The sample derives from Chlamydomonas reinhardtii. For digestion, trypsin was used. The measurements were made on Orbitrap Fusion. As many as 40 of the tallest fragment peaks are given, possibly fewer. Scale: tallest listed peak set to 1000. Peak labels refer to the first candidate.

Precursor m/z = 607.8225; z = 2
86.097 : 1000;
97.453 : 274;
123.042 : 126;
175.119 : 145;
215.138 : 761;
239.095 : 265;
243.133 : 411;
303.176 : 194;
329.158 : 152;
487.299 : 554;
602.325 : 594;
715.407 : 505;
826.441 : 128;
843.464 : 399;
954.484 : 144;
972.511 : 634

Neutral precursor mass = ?
M = (m/z − 1.00728) × 2 = 1213.630 Da.

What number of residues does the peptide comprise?
The peptide has 11 residues.

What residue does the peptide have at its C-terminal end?
Residue: arginine (R).

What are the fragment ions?
imm(L/I) (86.097), y1 (175.119), a2 (215.138), b2 (243.133), y3 (303.176), y5 (487.299), y6 (602.325), y7 (715.407), y8-NH3 (826.441), y8 (843.464), y9 (972.511)

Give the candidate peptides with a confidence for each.
IEEQLDALGAR
P(correct): 99%

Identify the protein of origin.
Uncharacterized protein (CHLRE_01g016500v5, A0A2K3E5Y6), residues 129 to 139.

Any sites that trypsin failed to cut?
No missed cleavages.